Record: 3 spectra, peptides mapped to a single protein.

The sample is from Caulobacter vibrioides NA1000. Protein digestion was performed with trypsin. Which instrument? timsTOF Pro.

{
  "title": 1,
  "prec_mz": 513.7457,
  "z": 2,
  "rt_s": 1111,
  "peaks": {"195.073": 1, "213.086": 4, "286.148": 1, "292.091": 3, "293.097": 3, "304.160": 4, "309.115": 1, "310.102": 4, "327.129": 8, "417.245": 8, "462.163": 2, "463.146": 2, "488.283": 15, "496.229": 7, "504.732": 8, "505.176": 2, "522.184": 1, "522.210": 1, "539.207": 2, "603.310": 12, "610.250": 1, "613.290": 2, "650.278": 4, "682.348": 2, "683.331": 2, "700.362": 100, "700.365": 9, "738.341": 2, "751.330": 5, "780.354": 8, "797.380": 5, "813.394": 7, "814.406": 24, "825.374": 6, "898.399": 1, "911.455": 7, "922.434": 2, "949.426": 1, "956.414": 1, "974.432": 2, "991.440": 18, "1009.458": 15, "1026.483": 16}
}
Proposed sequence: DPNPDALER
Confidence: very high
Fragment assignments: 304.160 = y2 | 417.245 = y3 | 488.283 = y4 | 603.310 = y5 | 700.362 = y6 | 814.406 = y7 | 911.455 = y8 | 213.086 = b2 | 327.129 = b3 | 539.207 = b5 | 610.250 = b6 | 286.148 = y2-H2O | 682.348 = y6-H2O | 683.331 = y6-NH3 | 797.380 = y7-NH3 | 195.073 = b2-H2O | 309.115 = b3-H2O | 310.102 = b3-NH3 | 522.184 = b5-NH3 | 504.732 = parent-H2O++ | 1026.483 = parent

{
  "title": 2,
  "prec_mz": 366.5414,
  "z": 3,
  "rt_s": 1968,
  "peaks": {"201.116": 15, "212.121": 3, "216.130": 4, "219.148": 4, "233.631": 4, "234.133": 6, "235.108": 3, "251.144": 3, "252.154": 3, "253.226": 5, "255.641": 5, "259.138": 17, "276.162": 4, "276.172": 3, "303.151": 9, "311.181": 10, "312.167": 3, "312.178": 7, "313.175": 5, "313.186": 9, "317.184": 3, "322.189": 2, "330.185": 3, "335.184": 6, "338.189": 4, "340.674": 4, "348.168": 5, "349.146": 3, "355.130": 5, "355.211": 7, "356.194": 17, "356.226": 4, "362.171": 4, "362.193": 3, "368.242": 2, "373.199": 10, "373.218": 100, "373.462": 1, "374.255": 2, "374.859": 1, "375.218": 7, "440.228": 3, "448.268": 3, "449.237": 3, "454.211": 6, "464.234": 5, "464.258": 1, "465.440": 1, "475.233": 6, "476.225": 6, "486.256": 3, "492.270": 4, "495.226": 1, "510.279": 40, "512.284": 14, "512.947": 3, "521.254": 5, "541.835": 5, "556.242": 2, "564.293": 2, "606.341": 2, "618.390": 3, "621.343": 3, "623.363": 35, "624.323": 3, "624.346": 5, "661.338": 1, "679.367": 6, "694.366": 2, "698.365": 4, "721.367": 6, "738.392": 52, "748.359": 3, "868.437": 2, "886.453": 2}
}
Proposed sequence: LVFDLHPTR
Confidence: very high
Fragment assignments: 276.162 = y2 | 373.218 = y3 | 510.279 = y4 | 255.641 = y4++ | 623.363 = y5 | 738.392 = y6 | 259.138 = y2-NH3 | 355.211 = y3-H2O | 356.194 = y3-NH3 | 492.270 = y4-H2O | 606.341 = y5-NH3 | 721.367 = y6-NH3 | 868.437 = y7-NH3 | 362.171 = internal-VFD

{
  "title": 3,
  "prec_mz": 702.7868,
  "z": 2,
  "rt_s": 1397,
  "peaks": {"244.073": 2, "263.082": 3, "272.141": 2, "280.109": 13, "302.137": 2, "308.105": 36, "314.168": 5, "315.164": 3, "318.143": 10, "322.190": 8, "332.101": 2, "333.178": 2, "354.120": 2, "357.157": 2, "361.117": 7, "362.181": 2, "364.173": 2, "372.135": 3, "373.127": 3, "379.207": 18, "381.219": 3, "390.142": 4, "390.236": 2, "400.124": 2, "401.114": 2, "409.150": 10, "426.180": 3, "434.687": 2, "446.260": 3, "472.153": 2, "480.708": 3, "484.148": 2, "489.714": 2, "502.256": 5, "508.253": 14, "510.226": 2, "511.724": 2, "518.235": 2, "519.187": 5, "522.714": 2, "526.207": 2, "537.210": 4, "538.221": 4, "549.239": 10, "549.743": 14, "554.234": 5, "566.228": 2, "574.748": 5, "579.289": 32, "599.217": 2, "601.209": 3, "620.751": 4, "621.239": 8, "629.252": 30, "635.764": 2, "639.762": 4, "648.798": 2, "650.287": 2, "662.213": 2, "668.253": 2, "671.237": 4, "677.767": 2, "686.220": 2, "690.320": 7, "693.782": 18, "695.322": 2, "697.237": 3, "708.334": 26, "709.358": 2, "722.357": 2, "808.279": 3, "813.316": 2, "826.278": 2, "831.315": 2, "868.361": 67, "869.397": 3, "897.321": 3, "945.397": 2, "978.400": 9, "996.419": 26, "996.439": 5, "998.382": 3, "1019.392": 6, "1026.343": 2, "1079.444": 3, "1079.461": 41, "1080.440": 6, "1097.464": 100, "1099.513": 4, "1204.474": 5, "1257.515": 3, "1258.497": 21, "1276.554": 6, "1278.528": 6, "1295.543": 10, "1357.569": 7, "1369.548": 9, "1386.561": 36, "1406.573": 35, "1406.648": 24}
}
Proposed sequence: FC[+57.0215]TQC[+57.0215]EAEGFR
Confidence: very high
Fragment assignments: 322.190 = y2 | 379.207 = y3 | 508.253 = y4 | 579.289 = y5 | 708.334 = y6 | 868.361 = y7 | 434.687 = y7++ | 996.419 = y8 | 1097.464 = y9 | 549.239 = y9++ | 1257.515 = y10 | 629.252 = y10++ | 308.105 = b2 | 409.150 = b3 | 537.210 = b4 | 697.237 = b5 | 826.278 = b6 | 897.321 = b7 | 362.181 = y3-NH3 | 690.320 = y6-H2O | 978.400 = y8-H2O | 489.714 = y8-H2O++ | 1079.461 = y9-H2O | 1080.440 = y9-NH3 | 620.751 = y10-NH3++ | 808.279 = b6-H2O | 280.109 = a2 | 693.782 = parent-H2O++ | 361.117 = internal-C[+57.0215]EA | 372.135 = internal-C[+57.0215]TQ-H2O | 390.142 = internal-C[+57.0215]TQ | 519.187 = internal-TQC[+57.0215]E

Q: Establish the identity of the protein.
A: Aminopeptidase N (pepN, P37893).

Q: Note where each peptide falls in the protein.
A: LVFDLHPTR (26-34), FCTQCEAEGFR (119-129), DPNPDALER (749-757).

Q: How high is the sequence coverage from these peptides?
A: The coverage comes to 29 of 863 residues, or 3%.